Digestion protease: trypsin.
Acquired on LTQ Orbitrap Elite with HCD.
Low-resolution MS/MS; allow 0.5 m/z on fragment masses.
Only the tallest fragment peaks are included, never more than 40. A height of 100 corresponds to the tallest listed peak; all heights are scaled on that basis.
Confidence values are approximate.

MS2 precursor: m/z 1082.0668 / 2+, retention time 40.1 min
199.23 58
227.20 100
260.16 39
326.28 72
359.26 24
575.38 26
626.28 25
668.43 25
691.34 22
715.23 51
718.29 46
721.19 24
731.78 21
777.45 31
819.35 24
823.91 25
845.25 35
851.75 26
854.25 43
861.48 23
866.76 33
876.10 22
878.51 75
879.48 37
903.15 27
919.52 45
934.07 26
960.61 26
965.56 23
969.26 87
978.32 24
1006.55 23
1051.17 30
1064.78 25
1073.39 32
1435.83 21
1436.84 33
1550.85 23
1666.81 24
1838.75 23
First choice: LIVATDDGSNGNKGFVTDVLK (almost certain)
Theoretical neutral mass: 2162.1219 Da | Error: -1.3 ppm | Intensity explained: 54% | Bonds covered: 9 of 20 | Taxon: Ruminiclostridium cellulolyticum | Order not shown by the fragments: A4-D6, G8-N12, G14-V16, T17-D18, L20-K21
Assigned peaks: y2 260.16; y3 359.26; y5 575.38; y8 878.51; y9 1006.55; y14 1435.83; y14 2+ 718.29; y15 1550.85; y18 2+ 919.52; y19 2+ 969.26; b2 227.20; b3 326.28; b18 2+ 903.15; y8-NH3 861.48; a2 199.23; parent-H2O 2+ 1073.39; y8 M+1 879.48